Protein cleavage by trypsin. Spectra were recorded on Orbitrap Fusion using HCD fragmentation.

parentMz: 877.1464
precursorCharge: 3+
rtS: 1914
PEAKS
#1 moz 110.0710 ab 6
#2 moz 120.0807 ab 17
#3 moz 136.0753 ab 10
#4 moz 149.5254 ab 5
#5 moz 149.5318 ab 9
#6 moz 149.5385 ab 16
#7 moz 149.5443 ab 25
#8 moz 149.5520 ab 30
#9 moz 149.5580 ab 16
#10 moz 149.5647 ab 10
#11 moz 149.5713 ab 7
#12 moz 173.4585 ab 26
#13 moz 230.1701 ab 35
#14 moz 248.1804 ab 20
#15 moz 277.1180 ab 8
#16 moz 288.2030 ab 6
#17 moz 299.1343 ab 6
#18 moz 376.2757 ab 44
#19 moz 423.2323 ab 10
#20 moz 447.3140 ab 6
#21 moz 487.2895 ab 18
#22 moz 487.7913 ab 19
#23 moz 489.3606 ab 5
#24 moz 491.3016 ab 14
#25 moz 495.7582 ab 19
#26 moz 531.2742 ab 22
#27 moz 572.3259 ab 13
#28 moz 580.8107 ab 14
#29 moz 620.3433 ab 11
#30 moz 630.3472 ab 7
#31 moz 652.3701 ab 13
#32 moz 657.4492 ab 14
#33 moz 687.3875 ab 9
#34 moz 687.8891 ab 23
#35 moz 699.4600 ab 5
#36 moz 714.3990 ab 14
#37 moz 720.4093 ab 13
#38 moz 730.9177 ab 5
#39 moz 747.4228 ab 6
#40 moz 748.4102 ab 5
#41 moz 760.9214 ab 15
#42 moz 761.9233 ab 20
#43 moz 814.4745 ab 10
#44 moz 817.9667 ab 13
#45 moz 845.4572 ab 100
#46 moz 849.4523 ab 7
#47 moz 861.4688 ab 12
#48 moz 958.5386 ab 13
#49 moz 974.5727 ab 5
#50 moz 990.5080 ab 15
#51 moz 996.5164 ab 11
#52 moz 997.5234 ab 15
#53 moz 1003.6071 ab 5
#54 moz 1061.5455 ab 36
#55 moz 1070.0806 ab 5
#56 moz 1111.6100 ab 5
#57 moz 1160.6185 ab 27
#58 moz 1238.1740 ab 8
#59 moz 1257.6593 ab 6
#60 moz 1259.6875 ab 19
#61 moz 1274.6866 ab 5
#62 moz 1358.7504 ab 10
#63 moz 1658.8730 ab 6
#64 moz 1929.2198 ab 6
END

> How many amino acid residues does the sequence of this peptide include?
The peptide has 17 residues.

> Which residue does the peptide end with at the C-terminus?
Lysine, i.e. K.

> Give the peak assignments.
376.2757	y1 +K[TMT6plex]
491.3016	y2 +D
720.4093	y4 +TQ
849.4523	y5 +E
996.5164	y6 +F
487.2895	b5^2
687.3875	b9^2
760.9214	b10^2 +F
1070.0806	b15^2
997.5234	b14-NH3^2
120.0807	imm. F
230.1701	tag ion
487.7913	b5^2 iso1

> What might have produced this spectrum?
- [TMT6plex]-EK[TMT6plex]AAN[Deamidated]SLEAFIFETQDK[TMT6plex] 95%